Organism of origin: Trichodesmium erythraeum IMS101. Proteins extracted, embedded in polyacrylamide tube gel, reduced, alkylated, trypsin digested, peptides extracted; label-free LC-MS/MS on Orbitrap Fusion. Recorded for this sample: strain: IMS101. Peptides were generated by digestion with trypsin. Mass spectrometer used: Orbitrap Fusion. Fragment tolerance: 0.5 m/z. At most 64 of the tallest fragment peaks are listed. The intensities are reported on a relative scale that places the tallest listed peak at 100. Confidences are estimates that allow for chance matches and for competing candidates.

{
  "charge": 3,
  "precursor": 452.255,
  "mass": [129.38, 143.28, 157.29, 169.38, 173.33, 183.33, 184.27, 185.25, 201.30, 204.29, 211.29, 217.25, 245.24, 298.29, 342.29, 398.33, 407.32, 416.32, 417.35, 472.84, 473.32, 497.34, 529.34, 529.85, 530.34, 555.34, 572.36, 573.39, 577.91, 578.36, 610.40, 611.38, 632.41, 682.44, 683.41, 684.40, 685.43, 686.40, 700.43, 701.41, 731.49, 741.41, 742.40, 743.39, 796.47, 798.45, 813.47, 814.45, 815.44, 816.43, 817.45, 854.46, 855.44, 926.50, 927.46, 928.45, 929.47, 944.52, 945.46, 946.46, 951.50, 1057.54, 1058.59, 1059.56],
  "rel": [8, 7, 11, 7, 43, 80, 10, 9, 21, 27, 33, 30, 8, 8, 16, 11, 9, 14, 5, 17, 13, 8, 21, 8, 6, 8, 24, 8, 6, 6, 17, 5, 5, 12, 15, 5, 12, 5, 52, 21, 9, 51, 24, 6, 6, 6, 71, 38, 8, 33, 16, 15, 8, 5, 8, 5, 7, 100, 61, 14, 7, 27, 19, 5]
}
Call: ISPIMIQRPDGK
Estimated probability: 0.99
Chemical formula: C59H103N17O17S
Theoretical neutral mass: 1353.7439 Da
Intensity explained: 52%
Bond coverage: 8 of 11
Species: Trichodesmium erythraeum
Measured neutral mass: 1353.743 Da
Fragment annotation:
y8 944.52
y7 813.47
y8 isotope 945.46
y6 700.43
y7 isotope 814.45
y9 1057.54
y2 204.29
y5 572.36
y9++ 529.34
b2 201.30
y6 isotope 701.41
y9 isotope 1058.59
y8++ 472.84
y6-NH3 683.41
y4 416.32
y6-H2O 682.44
y7-H2O++ or y4-H2O 398.33
y7++ 407.32
y5 isotope 573.39
b3 298.29
y5-NH3 555.34
y7-NH3 796.47
y10++ 577.91
y6-NH3 isotope 684.40
y4 isotope 417.35
y8-H2O 926.50